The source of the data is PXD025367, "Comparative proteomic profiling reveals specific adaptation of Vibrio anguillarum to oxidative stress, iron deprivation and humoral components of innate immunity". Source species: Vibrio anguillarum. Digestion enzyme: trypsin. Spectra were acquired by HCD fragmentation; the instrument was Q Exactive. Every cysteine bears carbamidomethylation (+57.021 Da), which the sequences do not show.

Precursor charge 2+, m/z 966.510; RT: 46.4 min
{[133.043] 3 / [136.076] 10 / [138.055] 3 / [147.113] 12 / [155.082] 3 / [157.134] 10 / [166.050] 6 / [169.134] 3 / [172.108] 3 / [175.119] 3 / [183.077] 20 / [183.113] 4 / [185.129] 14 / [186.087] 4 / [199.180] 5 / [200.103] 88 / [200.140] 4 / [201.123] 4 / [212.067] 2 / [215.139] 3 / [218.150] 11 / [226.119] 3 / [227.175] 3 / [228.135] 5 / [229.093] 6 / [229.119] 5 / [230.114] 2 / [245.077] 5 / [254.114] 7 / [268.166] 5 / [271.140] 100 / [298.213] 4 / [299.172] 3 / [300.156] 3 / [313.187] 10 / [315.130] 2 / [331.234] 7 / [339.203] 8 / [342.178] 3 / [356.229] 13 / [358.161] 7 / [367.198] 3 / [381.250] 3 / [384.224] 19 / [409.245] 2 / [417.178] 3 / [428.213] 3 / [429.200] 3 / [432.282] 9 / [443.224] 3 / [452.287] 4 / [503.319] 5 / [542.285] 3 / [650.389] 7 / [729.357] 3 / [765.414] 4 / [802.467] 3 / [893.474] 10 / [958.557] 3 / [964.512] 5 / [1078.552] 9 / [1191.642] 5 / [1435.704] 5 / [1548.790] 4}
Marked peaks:
271.140 b3+
200.103 b2+
183.077 b2-NH3+
384.224 b4+
185.129 int. AI
356.229 a4+
147.113 y1+
218.150 y2+
157.134 int. AI-CO
313.187 int. QAI
893.474 y9+
1078.552 y11+
432.282 y4+
650.389 y6+
358.161 int. LDE
254.114 b3-NH3+
331.234 y3+
964.512 y10+
229.119 int. LD
503.319 y5+
245.077 int. DE
1435.704 y14+
228.135 int. LN
1191.642 y12+
199.180 int. IL-CO
201.123 y2-NH3+
186.087 int. NA
298.213 int. AIL
1548.790 y15+
200.140 y2-H2O+
765.414 y7+
172.108 a2+
299.172 int. LNA
367.198 b4-NH3+
215.139 int. TL
428.213 int. ELNA
227.175 int. IL
315.130 int. AGAD
Shortlist:
1) AQAILDELNAGADFATLAK [high, 99%]
Molecular formula: C85H138N22O29 | Bonds covered: 15 of 18 | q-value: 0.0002 | Observed mass: 1931.005 Da